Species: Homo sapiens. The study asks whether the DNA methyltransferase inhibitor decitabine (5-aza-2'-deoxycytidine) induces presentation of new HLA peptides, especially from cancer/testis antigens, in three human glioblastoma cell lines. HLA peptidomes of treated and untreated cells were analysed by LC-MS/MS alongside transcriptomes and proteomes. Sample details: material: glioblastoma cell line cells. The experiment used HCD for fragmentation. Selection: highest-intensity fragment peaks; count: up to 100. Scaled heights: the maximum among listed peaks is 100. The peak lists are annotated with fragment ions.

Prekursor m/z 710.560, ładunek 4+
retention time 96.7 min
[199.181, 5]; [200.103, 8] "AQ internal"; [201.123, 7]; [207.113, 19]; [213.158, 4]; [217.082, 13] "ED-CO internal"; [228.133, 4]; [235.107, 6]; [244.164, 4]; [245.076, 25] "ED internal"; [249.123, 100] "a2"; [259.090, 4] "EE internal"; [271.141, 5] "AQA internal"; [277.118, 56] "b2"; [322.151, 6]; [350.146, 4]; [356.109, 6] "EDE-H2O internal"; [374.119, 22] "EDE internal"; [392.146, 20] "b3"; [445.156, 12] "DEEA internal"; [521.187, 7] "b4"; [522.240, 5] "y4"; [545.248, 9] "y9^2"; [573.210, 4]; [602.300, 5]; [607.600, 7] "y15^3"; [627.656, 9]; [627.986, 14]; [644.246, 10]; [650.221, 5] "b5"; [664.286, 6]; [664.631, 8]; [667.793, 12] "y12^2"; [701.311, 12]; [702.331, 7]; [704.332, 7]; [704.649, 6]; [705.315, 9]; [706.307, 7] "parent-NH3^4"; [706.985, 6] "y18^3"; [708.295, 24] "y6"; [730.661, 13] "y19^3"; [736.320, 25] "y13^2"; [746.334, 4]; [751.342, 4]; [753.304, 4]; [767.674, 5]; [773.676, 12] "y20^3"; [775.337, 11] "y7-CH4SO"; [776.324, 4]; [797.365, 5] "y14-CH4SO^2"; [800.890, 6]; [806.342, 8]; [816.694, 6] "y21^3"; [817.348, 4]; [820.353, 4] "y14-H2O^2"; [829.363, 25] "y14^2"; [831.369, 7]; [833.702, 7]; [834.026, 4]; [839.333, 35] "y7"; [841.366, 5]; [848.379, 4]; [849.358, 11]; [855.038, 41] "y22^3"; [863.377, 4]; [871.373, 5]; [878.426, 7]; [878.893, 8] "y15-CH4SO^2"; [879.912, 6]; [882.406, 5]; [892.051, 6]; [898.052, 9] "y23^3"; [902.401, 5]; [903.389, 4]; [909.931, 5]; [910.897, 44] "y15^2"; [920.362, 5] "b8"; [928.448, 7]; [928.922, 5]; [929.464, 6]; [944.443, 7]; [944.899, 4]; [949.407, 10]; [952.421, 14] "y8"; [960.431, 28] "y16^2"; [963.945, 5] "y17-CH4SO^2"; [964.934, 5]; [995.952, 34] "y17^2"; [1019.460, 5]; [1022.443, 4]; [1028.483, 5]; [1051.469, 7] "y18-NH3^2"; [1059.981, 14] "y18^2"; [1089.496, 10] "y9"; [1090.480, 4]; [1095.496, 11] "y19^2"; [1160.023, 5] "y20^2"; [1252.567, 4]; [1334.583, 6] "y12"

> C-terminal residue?
Arginine, R.

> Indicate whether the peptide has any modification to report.
Yes, this peptide carries oxidation on M22.

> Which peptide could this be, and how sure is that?
  FEDEEAQAVYWHSSAHIMGEAM(ox)ER 0.99

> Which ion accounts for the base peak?
m/z: 249.123 | Ion: a2 | Description: the first 2 residues (FE), charge 1+, minus CO

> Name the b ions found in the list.
b2, b3, b4, b5 and b8.

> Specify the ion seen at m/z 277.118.
Peak at m/z 277.118, assigned b2: the first 2 residues (FE), charge 1+.